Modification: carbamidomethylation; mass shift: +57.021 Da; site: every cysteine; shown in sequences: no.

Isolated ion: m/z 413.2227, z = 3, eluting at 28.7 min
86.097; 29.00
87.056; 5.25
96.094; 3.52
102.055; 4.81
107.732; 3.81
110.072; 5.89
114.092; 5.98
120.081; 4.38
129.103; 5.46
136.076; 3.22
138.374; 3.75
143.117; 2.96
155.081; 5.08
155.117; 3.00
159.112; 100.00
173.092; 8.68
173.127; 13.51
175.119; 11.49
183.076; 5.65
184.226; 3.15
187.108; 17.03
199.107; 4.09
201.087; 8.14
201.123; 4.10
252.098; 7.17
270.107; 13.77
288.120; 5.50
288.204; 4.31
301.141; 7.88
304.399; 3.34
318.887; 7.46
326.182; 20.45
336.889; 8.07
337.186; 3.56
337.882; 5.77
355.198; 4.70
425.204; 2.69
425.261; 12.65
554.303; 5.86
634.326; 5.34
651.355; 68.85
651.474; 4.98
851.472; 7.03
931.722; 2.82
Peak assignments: 86.097 = immonium L/I; 102.055 = immonium E; 110.072 = immonium H; 159.112 = a2+; 173.092 = int EA-CO; 173.127 = int SI-CO; 175.119 = y1+; 183.076 = int EA-H2O; 187.108 = b2+; 201.087 = int EA; 201.123 = int SI; 270.107 = int EAS-H2O; 288.120 = int EAS; 288.204 = y2+; 326.182 = y5++; 425.261 = y3+; 554.303 = y4+; 634.326 = y5-NH3+; 651.355 = y5+; 851.472 = y7+
Sequence: SVEASIPEHLR
How sure: near certain
Mods: none
Formula: C53H88N16O18
Error: +0.0 ppm
Bond coverage: 7 of 10
Source protein: Alpha-1,4 glucan phosphorylase (ASPBRDRAFT_671154, A0A1L9UPZ3)
Neutral mass: 1236.646 Da

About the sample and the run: The sample is from Aspergillus brasiliensis CBS 101740. Sample conditions: strain: CBS 101740; material: conidia; treatment: untreated control; dose: 0 J/cm2. Enzymatic digestion was performed using trypsin. These spectra were measured on Q Exactive HF.